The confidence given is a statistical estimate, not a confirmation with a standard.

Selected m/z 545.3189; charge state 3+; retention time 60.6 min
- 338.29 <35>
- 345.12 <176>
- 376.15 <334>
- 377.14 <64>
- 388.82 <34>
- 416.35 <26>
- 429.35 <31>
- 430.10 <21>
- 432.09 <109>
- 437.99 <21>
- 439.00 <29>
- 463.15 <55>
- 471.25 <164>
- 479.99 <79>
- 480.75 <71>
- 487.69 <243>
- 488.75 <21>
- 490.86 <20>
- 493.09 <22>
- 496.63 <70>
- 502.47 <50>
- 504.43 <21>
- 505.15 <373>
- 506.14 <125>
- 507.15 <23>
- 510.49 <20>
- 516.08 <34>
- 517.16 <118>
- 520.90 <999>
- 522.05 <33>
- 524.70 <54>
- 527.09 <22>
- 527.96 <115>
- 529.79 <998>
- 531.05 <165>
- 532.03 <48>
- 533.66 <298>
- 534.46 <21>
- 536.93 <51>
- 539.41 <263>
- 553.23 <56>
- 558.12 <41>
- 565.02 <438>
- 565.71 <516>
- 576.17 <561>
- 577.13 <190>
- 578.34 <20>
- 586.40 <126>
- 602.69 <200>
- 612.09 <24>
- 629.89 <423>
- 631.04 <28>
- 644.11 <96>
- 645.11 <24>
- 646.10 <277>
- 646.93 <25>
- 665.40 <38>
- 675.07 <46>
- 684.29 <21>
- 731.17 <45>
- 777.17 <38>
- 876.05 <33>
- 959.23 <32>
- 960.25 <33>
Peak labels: y1+ 376.15, y1+ 13C 377.14, y5++ 388.82, b7-H2O++ 471.25, y2+ 505.15, y2+ 13C 506.14, b8-H2O++ 520.90, b8++ 529.79, parent-H2O+++ 539.41, b9++ 565.71, y3+ 576.17, y3+ 13C 577.13, b10++ 629.89, b4+ 644.11, b4+ 13C 645.11
Ranking:
#1 [TMT6plex]-GDLELTTVAEK[TMT6plex]: 0.99
Molecular formula: C66[13C]8H126N14[15N]2O24
Calculated mass: 1632.9340 Da
Mass error: +0.5 ppm
Bond coverage: 5 of 10
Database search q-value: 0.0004
Neutral mass: 1632.935 Da
Stretches of unproven order: G1-E4, L5-T6, T7-V8

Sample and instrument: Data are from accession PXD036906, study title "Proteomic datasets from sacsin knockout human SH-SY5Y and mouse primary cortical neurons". The biological source of the sample is Mus musculus. Proteolytic enzyme: trypsin. Fragmentation technique: CID. Fragments were measured at unit resolution, so match them within 0.5 m/z.